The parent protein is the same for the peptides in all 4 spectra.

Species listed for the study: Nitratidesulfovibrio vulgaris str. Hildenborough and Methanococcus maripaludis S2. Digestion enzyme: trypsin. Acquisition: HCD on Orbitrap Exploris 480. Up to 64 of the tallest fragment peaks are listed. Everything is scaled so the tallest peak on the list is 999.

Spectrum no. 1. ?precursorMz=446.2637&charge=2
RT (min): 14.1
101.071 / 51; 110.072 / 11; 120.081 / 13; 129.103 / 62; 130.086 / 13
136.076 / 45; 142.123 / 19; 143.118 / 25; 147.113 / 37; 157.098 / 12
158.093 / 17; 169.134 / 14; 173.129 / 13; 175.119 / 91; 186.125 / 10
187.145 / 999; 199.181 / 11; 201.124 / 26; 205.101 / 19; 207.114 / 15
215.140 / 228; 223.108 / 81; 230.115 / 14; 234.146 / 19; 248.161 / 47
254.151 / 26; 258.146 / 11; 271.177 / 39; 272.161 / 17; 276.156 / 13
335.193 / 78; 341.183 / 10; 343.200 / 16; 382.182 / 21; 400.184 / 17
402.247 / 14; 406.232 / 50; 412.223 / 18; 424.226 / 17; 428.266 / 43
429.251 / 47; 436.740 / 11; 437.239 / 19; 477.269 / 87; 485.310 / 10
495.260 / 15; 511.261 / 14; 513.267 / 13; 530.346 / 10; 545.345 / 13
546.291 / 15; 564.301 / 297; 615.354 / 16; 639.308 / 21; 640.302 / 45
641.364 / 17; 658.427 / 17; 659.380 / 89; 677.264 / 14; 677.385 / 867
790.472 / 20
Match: TILSAASTK
Certainty: 0.99
Annotated peaks:
101.071 / 51 "?"; 110.072 / 11 "?"; 120.081 / 13 "?"; 129.103 / 62 "y1-H2O"; 130.086 / 13 "y1-NH3"
136.076 / 45 "?"; 142.123 / 19 "?"; 143.118 / 25 "?"; 147.113 / 37 "y1"; 157.098 / 12 "?"
158.093 / 17 "?"; 169.134 / 14 "?"; 173.129 / 13 "int(LS-CO)"; 175.119 / 91 "?"; 186.125 / 10 "?"
187.145 / 999 "a2"; 199.181 / 11 "?"; 201.124 / 26 "int(LS)"; 205.101 / 19 "?"; 207.114 / 15 "?"
215.140 / 228 "b2"; 223.108 / 81 "?"; 230.115 / 14 "int(SAA)"; 234.146 / 19 "?"; 248.161 / 47 "y2"
254.151 / 26 "int(LSA-H2O)"; 258.146 / 11 "?"; 271.177 / 39 "?"; 272.161 / 17 "int(LSA)"; 276.156 / 13 "?"
335.193 / 78 "y3"; 341.183 / 10 "?"; 343.200 / 16 "int(LSAA)"; 382.182 / 21 "?"; 400.184 / 17 "?"
402.247 / 14 "?"; 406.232 / 50 "y4"; 412.223 / 18 "?"; 424.226 / 17 "?"; 428.266 / 43 "?"
429.251 / 47 "?"; 436.740 / 11 "?"; 437.239 / 19 "?"; 477.269 / 87 "y5"; 485.310 / 10 "?"
495.260 / 15 "?"; 511.261 / 14 "?"; 513.267 / 13 "?"; 530.346 / 10 "?"; 545.345 / 13 "?"
546.291 / 15 "y6-H2O"; 564.301 / 297 "y6"; 615.354 / 16 "?"; 639.308 / 21 "?"; 640.302 / 45 "?"
641.364 / 17 "?"; 658.427 / 17 "?"; 659.380 / 89 "y7-H2O"; 677.264 / 14 "?"; 677.385 / 867 "y7"
790.472 / 20 "y8"

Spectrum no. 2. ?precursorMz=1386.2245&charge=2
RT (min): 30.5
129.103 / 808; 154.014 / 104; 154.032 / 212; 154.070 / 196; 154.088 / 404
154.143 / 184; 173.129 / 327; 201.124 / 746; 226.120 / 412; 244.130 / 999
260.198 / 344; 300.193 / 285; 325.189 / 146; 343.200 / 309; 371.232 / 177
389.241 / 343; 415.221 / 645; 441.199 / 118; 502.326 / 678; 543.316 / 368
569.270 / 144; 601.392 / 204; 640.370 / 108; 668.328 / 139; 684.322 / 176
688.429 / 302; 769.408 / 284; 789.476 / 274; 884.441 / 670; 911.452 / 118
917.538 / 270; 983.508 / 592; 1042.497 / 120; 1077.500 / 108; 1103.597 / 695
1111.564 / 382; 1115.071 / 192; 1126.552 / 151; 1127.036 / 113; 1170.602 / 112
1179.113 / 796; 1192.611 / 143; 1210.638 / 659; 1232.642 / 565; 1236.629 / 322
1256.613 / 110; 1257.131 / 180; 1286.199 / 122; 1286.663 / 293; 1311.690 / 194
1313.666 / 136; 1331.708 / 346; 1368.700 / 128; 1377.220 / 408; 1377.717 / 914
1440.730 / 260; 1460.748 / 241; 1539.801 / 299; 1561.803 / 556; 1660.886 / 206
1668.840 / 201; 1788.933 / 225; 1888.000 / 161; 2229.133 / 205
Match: SLVDKPEDVQVTEVEGEQTSVLELK
Certainty: 0.99
Annotated peaks:
129.103 / 808 "y1-H2O"; 154.014 / 104 "?"; 154.032 / 212 "?"; 154.070 / 196 "?"; 154.088 / 404 "?"
154.143 / 184 "?"; 173.129 / 327 "a2"; 201.124 / 746 "b2"; 226.120 / 412 "?"; 244.130 / 999 "int(DK)"
260.198 / 344 "y2"; 300.193 / 285 "b3"; 325.189 / 146 "?"; 343.200 / 309 "int(VDK)"; 371.232 / 177 "y3-H2O"
389.241 / 343 "y3"; 415.221 / 645 "b4"; 441.199 / 118 "int(PEDV)"; 502.326 / 678 "y4"; 543.316 / 368 "b5"
569.270 / 144 "?"; 601.392 / 204 "y5"; 640.370 / 108 "b6"; 668.328 / 139 "int(PEDVQV)"; 684.322 / 176 "?"
688.429 / 302 "y6"; 769.408 / 284 "b7"; 789.476 / 274 "y7"; 884.441 / 670 "b8"; 911.452 / 118 "?"
917.538 / 270 "y8"; 983.508 / 592 "b9"; 1042.497 / 120 "?"; 1077.500 / 108 "?"; 1103.597 / 695 "y10"
1111.564 / 382 "b10"; 1115.071 / 192 "y20^2+"; 1126.552 / 151 "b21-H2O^2+"; 1127.036 / 113 "?"; 1170.602 / 112 "y21-NH3^2+"
1179.113 / 796 "y21^2+"; 1192.611 / 143 "?"; 1210.638 / 659 "b11"; 1232.642 / 565 "y11"; 1236.629 / 322 "y22^2+"
1256.613 / 110 "?"; 1257.131 / 180 "?"; 1286.199 / 122 "?"; 1286.663 / 293 "?"; 1311.690 / 194 "b12"
1313.666 / 136 "?"; 1331.708 / 346 "y12"; 1368.700 / 128 "?"; 1377.220 / 408 "precursor-H2O^2+"; 1377.717 / 914 "precursor-NH3^2+"
1440.730 / 260 "b13"; 1460.748 / 241 "y13"; 1539.801 / 299 "b14"; 1561.803 / 556 "y14"; 1660.886 / 206 "y15"
1668.840 / 201 "b15"; 1788.933 / 225 "y16"; 1888.000 / 161 "y17"; 2229.133 / 205 "y20"

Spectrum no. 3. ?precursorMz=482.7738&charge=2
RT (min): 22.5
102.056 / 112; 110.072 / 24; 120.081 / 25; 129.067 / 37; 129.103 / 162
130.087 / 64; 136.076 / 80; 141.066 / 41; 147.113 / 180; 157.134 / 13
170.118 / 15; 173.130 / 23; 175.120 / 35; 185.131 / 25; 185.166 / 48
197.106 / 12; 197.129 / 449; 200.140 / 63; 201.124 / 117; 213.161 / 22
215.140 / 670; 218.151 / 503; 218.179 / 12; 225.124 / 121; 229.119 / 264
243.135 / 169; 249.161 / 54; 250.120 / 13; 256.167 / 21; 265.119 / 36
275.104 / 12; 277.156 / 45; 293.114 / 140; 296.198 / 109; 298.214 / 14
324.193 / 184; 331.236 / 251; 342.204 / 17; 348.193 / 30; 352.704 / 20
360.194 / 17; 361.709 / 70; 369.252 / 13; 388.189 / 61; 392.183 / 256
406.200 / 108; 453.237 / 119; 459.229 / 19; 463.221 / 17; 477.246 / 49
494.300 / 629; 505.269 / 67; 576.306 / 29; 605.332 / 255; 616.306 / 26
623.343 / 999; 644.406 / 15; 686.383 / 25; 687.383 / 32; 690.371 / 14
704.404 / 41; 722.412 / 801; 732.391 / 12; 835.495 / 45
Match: ELVEYIAK
Certainty: 0.99
Annotated peaks:
102.056 / 112 "a1"; 110.072 / 24 "?"; 120.081 / 25 "?"; 129.067 / 37 "?"; 129.103 / 162 "y1-H2O"
130.087 / 64 "y1-NH3"; 136.076 / 80 "imm(Y)"; 141.066 / 41 "?"; 147.113 / 180 "y1"; 157.134 / 13 "int(IA-CO)"
170.118 / 15 "?"; 173.130 / 23 "?"; 175.120 / 35 "?"; 185.131 / 25 "int(IA)"; 185.166 / 48 "int(LV-CO)"
197.106 / 12 "?"; 197.129 / 449 "?"; 200.140 / 63 "y2-H2O"; 201.124 / 117 "y2-NH3"; 213.161 / 22 "int(LV)"
215.140 / 670 "a2"; 218.151 / 503 "y2"; 218.179 / 12 "?"; 225.124 / 121 "b2-H2O"; 229.119 / 264 "int(VE)"
243.135 / 169 "b2"; 249.161 / 54 "int(YI-CO)"; 250.120 / 13 "?"; 256.167 / 21 "?"; 265.119 / 36 "int(EY-CO)"
275.104 / 12 "int(EY-H2O)"; 277.156 / 45 "int(YI)"; 293.114 / 140 "int(EY)"; 296.198 / 109 "?"; 298.214 / 14 "?"
324.193 / 184 "b3-H2O"; 331.236 / 251 "y3"; 342.204 / 17 "b3"; 348.193 / 30 "int(YIA)"; 352.704 / 20 "y6-H2O^2+"
360.194 / 17 "?"; 361.709 / 70 "y6^2+"; 369.252 / 13 "?"; 388.189 / 61 "int(EYI-H2O)"; 392.183 / 256 "int(VEY)"
406.200 / 108 "int(EYI)"; 453.237 / 119 "b4-H2O"; 459.229 / 19 "?"; 463.221 / 17 "?"; 477.246 / 49 "?"
494.300 / 629 "y4"; 505.269 / 67 "int(LVEY)"; 576.306 / 29 "?"; 605.332 / 255 "y5-H2O"; 616.306 / 26 "b5-H2O"
623.343 / 999 "y5"; 644.406 / 15 "?"; 686.383 / 25 "?"; 687.383 / 32 "?"; 690.371 / 14 "?"
704.404 / 41 "y6-H2O"; 722.412 / 801 "y6"; 732.391 / 12 "?"; 835.495 / 45 "y7"

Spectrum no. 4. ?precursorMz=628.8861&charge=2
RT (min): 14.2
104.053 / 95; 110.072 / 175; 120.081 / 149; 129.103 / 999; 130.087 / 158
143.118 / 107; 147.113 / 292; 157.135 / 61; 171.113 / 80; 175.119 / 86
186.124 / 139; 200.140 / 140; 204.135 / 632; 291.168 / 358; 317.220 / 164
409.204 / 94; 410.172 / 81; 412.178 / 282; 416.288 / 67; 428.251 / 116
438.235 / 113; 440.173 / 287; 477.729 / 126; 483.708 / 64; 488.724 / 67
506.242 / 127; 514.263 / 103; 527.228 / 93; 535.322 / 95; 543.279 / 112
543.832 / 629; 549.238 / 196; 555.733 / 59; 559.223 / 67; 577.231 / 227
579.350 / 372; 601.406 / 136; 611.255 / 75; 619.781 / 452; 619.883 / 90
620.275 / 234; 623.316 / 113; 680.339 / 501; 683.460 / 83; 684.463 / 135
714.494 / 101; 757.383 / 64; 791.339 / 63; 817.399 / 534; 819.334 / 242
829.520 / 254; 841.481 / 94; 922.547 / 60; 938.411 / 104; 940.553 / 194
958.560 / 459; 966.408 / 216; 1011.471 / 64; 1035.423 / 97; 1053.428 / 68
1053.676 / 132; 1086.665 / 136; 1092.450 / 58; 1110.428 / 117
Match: VAKEDLGKVIGK
Certainty: 0.99
Annotated peaks:
104.053 / 95 "?"; 110.072 / 175 "?"; 120.081 / 149 "?"; 129.103 / 999 "y1-H2O"; 130.087 / 158 "y1-NH3"
143.118 / 107 "a2"; 147.113 / 292 "y1"; 157.135 / 61 "?"; 171.113 / 80 "b2"; 175.119 / 86 "?"
186.124 / 139 "y2-H2O"; 200.140 / 140 "?"; 204.135 / 632 "y2"; 291.168 / 358 "?"; 317.220 / 164 "y3"
409.204 / 94 "?"; 410.172 / 81 "?"; 412.178 / 282 "?"; 416.288 / 67 "y4"; 428.251 / 116 "b4"
438.235 / 113 "?"; 440.173 / 287 "?"; 477.729 / 126 "?"; 483.708 / 64 "?"; 488.724 / 67 "?"
506.242 / 127 "?"; 514.263 / 103 "?"; 527.228 / 93 "?"; 535.322 / 95 "y10-NH3^2+"; 543.279 / 112 "b5"
543.832 / 629 "y10^2+"; 549.238 / 196 "?"; 555.733 / 59 "?"; 559.223 / 67 "?"; 577.231 / 227 "?"
579.350 / 372 "y11^2+"; 601.406 / 136 "y6"; 611.255 / 75 "?"; 619.781 / 452 "?"; 619.883 / 90 "precursor-H2O^2+"
620.275 / 234 "?"; 623.316 / 113 "?"; 680.339 / 501 "?"; 683.460 / 83 "?"; 684.463 / 135 "?"
714.494 / 101 "y7"; 757.383 / 64 "?"; 791.339 / 63 "?"; 817.399 / 534 "?"; 819.334 / 242 "?"
829.520 / 254 "y8"; 841.481 / 94 "b8"; 922.547 / 60 "b9-H2O"; 938.411 / 104 "?"; 940.553 / 194 "b9"
958.560 / 459 "y9"; 966.408 / 216 "?"; 1011.471 / 64 "?"; 1035.423 / 97 "?"; 1053.428 / 68 "?"
1053.676 / 132 "?"; 1086.665 / 136 "y10"; 1092.450 / 58 "?"; 1110.428 / 117 "?"

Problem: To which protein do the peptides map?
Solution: RNA-binding protein KhpA (khpA, Q72DU1, Nitratidesulfovibrio vulgaris).

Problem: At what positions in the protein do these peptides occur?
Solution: ELVEYIAK (4-11), SLVDKPEDVQVTEVEGEQTSVLELK (12-36), VAKEDLGKVIGK (37-48), TILSAASTK (58-66).

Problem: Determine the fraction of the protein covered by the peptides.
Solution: They account for 54 of the protein's 77 residues (70%).